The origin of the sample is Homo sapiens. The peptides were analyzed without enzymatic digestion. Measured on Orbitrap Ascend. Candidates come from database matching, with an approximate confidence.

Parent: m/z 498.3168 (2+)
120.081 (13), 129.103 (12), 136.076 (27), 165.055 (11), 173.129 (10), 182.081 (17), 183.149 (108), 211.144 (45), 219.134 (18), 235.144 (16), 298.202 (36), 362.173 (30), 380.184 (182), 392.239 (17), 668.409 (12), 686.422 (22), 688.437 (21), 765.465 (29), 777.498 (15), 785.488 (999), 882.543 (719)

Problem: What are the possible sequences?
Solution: LPPLRTVTV
Confidence in the match: almost certain
Could also be: none

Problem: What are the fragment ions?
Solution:
219.134 y2 +TV
688.437 y6
785.488 y7 +P
882.543 y8 +P
211.144 b2 +LP
777.498 b7
183.149 a2
668.409 internal PLRTVT

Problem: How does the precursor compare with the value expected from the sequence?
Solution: Compared with the calculated m/z (498.3160), the error amounts to +1.5 ppm.

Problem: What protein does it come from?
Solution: Disabled homolog 2-interacting protein (DAB2IP, Q5VWQ8), residues 265 to 273.

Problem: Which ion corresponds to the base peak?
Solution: That peak, m/z 785.488, is y7: the last 7 residues (PLRTVTV), charge 1+.